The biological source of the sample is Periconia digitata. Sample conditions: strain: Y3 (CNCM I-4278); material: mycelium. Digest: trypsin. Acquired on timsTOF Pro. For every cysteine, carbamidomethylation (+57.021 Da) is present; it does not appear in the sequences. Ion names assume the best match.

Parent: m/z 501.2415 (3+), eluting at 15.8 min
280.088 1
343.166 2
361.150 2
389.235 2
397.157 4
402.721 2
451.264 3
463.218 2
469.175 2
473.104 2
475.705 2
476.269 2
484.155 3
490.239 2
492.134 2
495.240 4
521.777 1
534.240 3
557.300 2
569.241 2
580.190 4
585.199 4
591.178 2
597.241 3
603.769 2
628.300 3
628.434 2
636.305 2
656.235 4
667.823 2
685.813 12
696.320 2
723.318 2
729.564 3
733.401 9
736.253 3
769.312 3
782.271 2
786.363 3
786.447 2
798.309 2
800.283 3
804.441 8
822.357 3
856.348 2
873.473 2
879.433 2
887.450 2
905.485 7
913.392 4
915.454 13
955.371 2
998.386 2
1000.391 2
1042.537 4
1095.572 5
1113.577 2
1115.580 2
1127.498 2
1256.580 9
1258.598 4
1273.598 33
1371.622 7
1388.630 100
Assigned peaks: 1388.630 = y13 | 1273.598 = y12 | 685.813 = y13-H2O++ | 733.401 = y7 | 1256.580 = y12-NH3 | 804.441 = y8 | 905.485 = y9 | 1371.622 = y13-NH3 | 1095.572 = y11-H2O | 495.240 = prec-H2O+++ | 913.392 = b9 | 1042.537 = y10 | 628.300 = y12-H2O++ | 484.155 = internal DCAH | 769.312 = b7 | 597.241 = b5 | 557.300 = y11++ | 389.235 = y3 | 1113.577 = y11 | 786.447 = y8-H2O | 402.721 = y8++ | 856.348 = b8 | 569.241 = a5 | 361.150 = a3 | 476.269 = y4 | 521.777 = y10++
First choice: LDCAHTASGISELK
Confidence: 99%
Other possibilities: -
PTMs: only the fixed ones | Formula: C62H104N18O23S | Calculated mass: 1500.7242 Da | Intensity explained: 69% | Cleavages seen: 11 of 13 | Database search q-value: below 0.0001 | Protein: FAD dependent oxidoreductase domain-containing protein (PDIGIT_LOCUS2574, A0A9W4U5C1) | Residues: 95-108 | Precursor neutral mass: 1500.703 Da | Order not fixed by the main ion series: E12-K14